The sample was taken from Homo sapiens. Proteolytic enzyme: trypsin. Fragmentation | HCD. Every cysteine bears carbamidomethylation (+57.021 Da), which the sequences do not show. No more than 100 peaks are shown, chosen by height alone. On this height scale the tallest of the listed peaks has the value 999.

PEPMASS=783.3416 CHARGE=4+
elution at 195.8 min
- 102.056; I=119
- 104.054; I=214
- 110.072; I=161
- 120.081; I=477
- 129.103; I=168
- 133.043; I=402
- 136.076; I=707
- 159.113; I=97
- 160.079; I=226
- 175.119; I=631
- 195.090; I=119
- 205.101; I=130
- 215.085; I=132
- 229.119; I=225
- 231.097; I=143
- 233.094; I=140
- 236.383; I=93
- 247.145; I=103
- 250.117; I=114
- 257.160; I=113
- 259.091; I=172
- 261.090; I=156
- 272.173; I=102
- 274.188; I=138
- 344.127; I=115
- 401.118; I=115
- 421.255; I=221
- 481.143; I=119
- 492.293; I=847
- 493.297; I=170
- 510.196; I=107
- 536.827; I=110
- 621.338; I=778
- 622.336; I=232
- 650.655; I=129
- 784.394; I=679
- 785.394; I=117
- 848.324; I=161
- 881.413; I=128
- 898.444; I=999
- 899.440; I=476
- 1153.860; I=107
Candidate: MTEEEVEMLVAGHEDSN(deam)GCINYEAFVR, probability 90%
Chemical formula: C131H200N34O49S3
Theoretical neutral mass: 3129.3366 Da
Bond coverage: 8 of 26
From protein: Myosin light polypeptide 6 (MYL6, P60660)
Protein positions: 120-146
Peak identities:
* 175.119 = y1+
* 274.188 = y2+
* 421.255 = y3+
* 492.293 = y4+
* 621.338 = y5+
* 898.444 = y7+
* 233.094 = b2+
* 848.324 = b7+
* 257.160 = y2-NH3+
* 881.413 = y7-NH3+
* 215.085 = b2-H2O+
* 344.127 = b3-H2O+
* 205.101 = a2+
* 195.090 = int GH
* 229.119 = int EV
* 231.097 = int TE
* 247.145 = int FV
* 259.091 = int EE
* 261.090 = int EM
* 102.056 = imm E
* 104.054 = imm M
* 110.072 = imm H
* 120.081 = imm F
* 133.043 = imm C(cam)
* 136.076 = imm Y
* 493.297 = y4+ M+1
* 622.336 = y5+ M+1